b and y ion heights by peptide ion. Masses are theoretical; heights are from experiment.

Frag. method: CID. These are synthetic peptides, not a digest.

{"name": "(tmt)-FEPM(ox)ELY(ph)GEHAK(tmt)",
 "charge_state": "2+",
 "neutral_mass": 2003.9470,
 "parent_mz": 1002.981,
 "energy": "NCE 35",
 "mzs": [506.281,1499.680,376.276,377.239,584.372,815.347,879.412,1629.686,814.865,770.436,447.313,507.236,750.369,1126.550,1421.590,1235.526,1558.649,1628.723,1402.628,603.334,992.496,701.817,1013.465,779.828,1292.547,628.300,713.414,1255.592,563.778],
 "intensities": [100,60,50,26,25,25,25,24,23,21,20,17,16,16,13,12,12,11,9,8,7,6,6,5,5,4,3,2,1],
 "annotation": ["b2","y10","y1","b1","y3","b11++","b5","b11","y11++","y5","y2","y6++","b4","y7","b9","b7","b10","y11","y9","b3","b6","y9++","y6","b10++","b8","y8++","y4","y8","y7++"]}

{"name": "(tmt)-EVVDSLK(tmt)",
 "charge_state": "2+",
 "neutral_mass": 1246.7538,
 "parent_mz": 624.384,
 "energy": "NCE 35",
 "mzs": [576.392,672.377,458.281,359.213,790.487,691.419,889.556,376.276,557.350,759.409,872.493,489.360],
 "intensities": [100,90,32,28,27,23,23,20,19,8,8,7],
 "annotation": ["y3","b4","b2","b1","y5","y4","y6","y1","b3","b5","b6","y2"]}

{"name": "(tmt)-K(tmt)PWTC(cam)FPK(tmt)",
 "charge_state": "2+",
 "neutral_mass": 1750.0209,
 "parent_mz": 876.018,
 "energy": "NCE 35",
 "mzs": [1164.607,587.428,473.328,1278.707,780.428,376.276,620.397,1131.639,639.857,881.475,566.323,971.608,1067.555,688.383],
 "intensities": [100,73,36,16,9,7,6,6,5,5,3,3,3,2],
 "annotation": ["y7","b1","y2","b6","y4","y1","y3","b5","b6++","y5","b5++","b4","y6","b7++"]}

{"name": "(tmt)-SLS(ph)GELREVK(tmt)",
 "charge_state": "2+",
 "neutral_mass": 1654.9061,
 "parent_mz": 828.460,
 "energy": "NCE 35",
 "mzs": [376.276,604.387,1059.636,640.826,475.344,873.572,1280.645,670.363,783.349,760.488,530.322,1052.534,591.292,654.306,896.433,1181.577,317.202,430.286,437.290,526.771,597.285,1002.615,1226.634,501.811,1339.718],
 "intensities": [100,28,25,24,17,14,14,12,12,7,5,5,4,4,4,4,3,3,2,2,2,2,2,1,1],
 "annotation": ["y1","y3","y7","b9++","y2","y5","b9","y9++","b5","y4","y7++","b7","b8++","b4","b6","b8","b1","b2","y5++","b7++","b3","y6","y8","y6++","y9"]}

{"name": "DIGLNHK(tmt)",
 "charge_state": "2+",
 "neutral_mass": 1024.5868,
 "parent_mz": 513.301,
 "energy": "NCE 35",
 "mzs": [455.787,399.224,376.276,627.378,286.140,650.326,370.734,229.118,797.483,740.462,513.267],
 "intensities": [100,88,59,37,20,15,10,9,6,3,1],
 "annotation": ["y6++","b4","y1","y3","b3","b6","y4++","b2","y5","y4","b5"]}

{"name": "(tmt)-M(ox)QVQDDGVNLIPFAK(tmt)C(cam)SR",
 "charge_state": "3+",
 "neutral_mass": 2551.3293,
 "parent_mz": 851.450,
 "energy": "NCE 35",
 "mzs": [1094.598,795.953,547.803,962.445,604.333,1019.467,717.908,732.391,1207.682],
 "intensities": [100,67,33,20,13,13,7,7,7],
 "annotation": ["y7","y12++","y7++","b6","b3","b7","y10++","b4","y8"]}

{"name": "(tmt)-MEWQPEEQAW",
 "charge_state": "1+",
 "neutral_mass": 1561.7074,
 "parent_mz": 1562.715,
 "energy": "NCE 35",
 "mzs": [804.391,1358.625,1287.588,1159.529,1030.487,676.333,490.253,759.331,901.444,1073.469,887.389],
 "intensities": [100,84,64,38,22,19,10,9,2,2,1],
 "annotation": ["b4","b9","b8","b7","b6","b3","b2","y6","b5","y8","y7"]}

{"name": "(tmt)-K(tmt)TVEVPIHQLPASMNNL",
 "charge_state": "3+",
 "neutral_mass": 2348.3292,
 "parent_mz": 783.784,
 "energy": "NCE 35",
 "mzs": [746.350,802.500,681.929,886.545,1052.603,613.400,508.331,458.797,1015.655,881.961,995.582,556.858,667.848,859.434,916.587,930.061,987.493,1109.625,587.428,619.322,649.297,851.027,1225.792,1334.688,394.276,578.260,688.476,1112.708,1124.552],
 "intensities": [100,87,25,23,17,15,13,11,9,8,8,6,6,6,6,6,6,6,4,4,4,4,4,4,2,2,2,2,2],
 "annotation": ["y7","b10++","b8++","b12++","b15++","b7++","b5++","b4++","b5","y16++","b14++","b6++","y12++","y8","b4","b13++","y9","b16++","b1","y11++","y6","b11++","b7","y12","b3++","y5","b2","b6","y10"]}

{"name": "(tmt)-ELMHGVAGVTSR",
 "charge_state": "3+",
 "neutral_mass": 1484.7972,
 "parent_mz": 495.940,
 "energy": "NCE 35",
 "mzs": [399.212,590.326,603.337,746.416,519.289,448.747,370.702,484.265,689.394,442.241,512.776,472.297,462.267,363.199,562.310,564.303,740.396,175.119,359.213,612.834,656.350,797.418,262.151,883.474],
 "intensities": [100,79,57,49,48,47,41,37,19,17,13,9,8,6,6,5,5,2,2,2,2,2,1,1],
 "annotation": ["b5++","y6","b3","y8","y5","b6++","b4++","b7++","y7","y9++","b8++","b2","y4","y3","b9++","y11++","b4","y1","b1","b10++","b11++","b5","y2","y9"]}

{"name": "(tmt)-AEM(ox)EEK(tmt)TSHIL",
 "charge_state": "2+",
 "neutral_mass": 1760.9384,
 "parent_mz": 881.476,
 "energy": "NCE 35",
 "mzs": [815.929,759.387,731.376,835.370,927.582,690.858,430.250,1056.625,647.342,706.328,1332.703,1380.708,301.207,382.245,469.277,570.325,666.855,1185.668,1192.628,1293.676,596.818,1461.746],
 "intensities": [100,79,8,7,7,6,5,5,4,4,3,3,2,2,2,2,2,2,2,2,1,1],
 "annotation": ["b10++","b9++","y10++","b5","y6","b8++","b2","y7","b7++","b4","y9","b8","b1","y3","y4","y5","y9++","y8","b6","b7","b6++","y10"]}

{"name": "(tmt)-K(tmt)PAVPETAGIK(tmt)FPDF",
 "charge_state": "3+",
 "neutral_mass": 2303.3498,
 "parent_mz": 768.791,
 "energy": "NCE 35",
 "mzs": [890.569,964.103,427.797,854.586,882.492,626.887,655.398,378.166,591.368,1052.598,540.845,711.940,587.428,1450.778,525.234,725.893,1123.635,995.576,526.803,1224.683,755.518,294.218,612.845,859.472,1080.682,1252.767,342.744,476.323,1309.788,1717.936,281.113,1070.143,1181.729,1353.725,1422.872],
 "intensities": [100,91,87,73,64,61,57,52,52,52,48,48,37,27,23,23,18,16,14,14,9,7,7,5,5,5,4,4,4,4,2,2,2,2,2],
 "annotation": ["b11++","b12++","b4++","b4","y5","b8++","b9++","y3","b7++","y7","b6++","b10++","b1","y11","y4","y11++","y8","y6","y7++","y9","b3","b1++","y9++","y14++","b6","b8","b2++","b5++","b9","y14","y2","b14++","b7","y10","b10"]}

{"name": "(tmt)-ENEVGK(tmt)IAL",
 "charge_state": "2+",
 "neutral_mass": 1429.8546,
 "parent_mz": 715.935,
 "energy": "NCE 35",
 "mzs": [650.387,614.869,558.327,602.298,829.571,730.502,1072.656,701.367,359.213,673.481,473.256,958.613,758.388],
 "intensities": [100,84,64,26,19,16,15,12,9,7,6,6,4],
 "annotation": ["b8++","b7++","b6++","b3","y6","y5","y8","b4","b1","y4","b2","y7","b5"]}

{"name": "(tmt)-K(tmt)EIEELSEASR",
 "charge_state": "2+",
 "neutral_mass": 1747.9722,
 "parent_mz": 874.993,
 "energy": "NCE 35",
 "mzs": [662.347,1087.640,958.597,708.903,791.389,744.422,716.471,1033.516,787.938,1416.799,587.428,1162.559,1574.868,333.188,600.866,829.555,920.432,544.324,644.382,1200.724,1487.836,549.263,1287.756,462.231,262.151,331.677],
 "intensities": [100,92,81,75,74,72,71,71,61,60,55,48,41,39,29,29,28,26,25,25,19,17,16,6,1,1],
 "annotation": ["y6","b5","b4","b8++","y7","b9++","b2","y9","b10++","b8","b1","y10","b10","y3","b6++","b3","y8","b5++","b7++","b6","b9","y5","b7","y4","y2","y6++"]}

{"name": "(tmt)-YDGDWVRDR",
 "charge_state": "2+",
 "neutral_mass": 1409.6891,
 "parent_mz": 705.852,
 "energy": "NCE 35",
 "mzs": [508.260,680.309,1236.585,903.443,618.796,731.395,290.146,393.234,965.457,1121.558,545.315,565.282],
 "intensities": [100,97,93,52,41,41,7,7,7,7,3,3],
 "annotation": ["b2","b4","b8","y7","b8++","y5","y2","b1","b6","b7","y4","b3"]}